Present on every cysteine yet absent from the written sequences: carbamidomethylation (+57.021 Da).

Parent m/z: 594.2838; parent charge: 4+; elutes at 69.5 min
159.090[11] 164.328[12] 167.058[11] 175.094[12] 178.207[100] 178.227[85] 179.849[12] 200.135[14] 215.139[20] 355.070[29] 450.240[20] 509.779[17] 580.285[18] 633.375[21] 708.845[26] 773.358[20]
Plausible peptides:
1. EIEQSK(+114.04)EAWEMHEFLTPR - 90%
Modified residues: a diglycine remnant of ubiquitin on K6; Chemical formula: C104H156N28O34S; Monoisotopic mass: 2373.1059 Da; Precursor error: +0.1 ppm; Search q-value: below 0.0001; Source protein: InaD-like protein (PATJ, Q8NI35); Residues: 843-860; Species: Homo sapiens; Measured neutral mass: 2373.106 Da; Stretches of unproven order: E1-K6, A8-W9, E10-M11, H12-E13, F14-R18
Identified fragments: y11(2+) 708.85 | y5 633.38 | y12(2+) 773.36 | y7(2+) 450.24 | a2 215.14 | y9(2+) 580.29 | Imm-W 159.09

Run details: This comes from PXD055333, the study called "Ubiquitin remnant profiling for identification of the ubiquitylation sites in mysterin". Biological source: Homo sapiens. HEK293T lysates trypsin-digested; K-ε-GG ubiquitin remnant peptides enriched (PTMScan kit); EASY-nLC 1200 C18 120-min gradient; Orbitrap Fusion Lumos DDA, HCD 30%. Experimental condition: strain: HEK293T; material: cells; genotype: mysterin RING finger mutant (H4014N) overexpression; extract: K-ε-GG ubiquitin remnant peptide enrichment. The peptides result from digestion with trypsin. Which instrument and fragmentation? Orbitrap Fusion Lumos and HCD.